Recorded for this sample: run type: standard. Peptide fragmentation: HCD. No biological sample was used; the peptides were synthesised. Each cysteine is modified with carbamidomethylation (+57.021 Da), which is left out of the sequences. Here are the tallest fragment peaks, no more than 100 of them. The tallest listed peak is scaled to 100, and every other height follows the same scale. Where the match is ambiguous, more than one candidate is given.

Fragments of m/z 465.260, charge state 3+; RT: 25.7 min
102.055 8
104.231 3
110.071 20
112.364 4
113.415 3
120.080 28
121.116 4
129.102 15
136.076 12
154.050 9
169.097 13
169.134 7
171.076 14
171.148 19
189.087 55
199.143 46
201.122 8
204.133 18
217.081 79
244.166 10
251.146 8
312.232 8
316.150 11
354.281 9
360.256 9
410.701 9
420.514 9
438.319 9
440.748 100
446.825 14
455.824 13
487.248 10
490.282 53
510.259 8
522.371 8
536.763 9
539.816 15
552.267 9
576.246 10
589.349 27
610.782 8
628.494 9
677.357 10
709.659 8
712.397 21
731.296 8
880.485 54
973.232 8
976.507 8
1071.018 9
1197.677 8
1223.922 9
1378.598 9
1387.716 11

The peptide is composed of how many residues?
Residues: 14.

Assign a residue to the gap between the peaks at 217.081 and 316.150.
A residue mass of 99.068, that of valine (V), matches the observed gap of 99.069.

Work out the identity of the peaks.
imm E at 102.055, y1-H2O at 129.102, int. PA at 169.097, int. VV-CO at 171.148, a2 at 189.087, int. VV at 199.143, y2 at 204.133, b2 at 217.081, b3 at 316.150, y9++ at 440.748, y5 at 487.248, y10++ at 490.282, y11++ at 539.816, y12++ at 589.349, y7 at 712.397, y9 at 880.485

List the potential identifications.
SEVVVPAPKPADGK
P(correct): 99%

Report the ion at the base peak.
m/z 440.748 corresponds to y9++, i.e. the last 9 residues (PAPKPADGK), charge 2+.

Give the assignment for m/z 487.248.
You are looking at y5 at m/z 487.248, which corresponds to the last 5 residues (PADGK), charge 1+.

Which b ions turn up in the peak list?
b2 and b3.

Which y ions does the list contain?
y2, y5, y7, y9, y10, y11 and y12.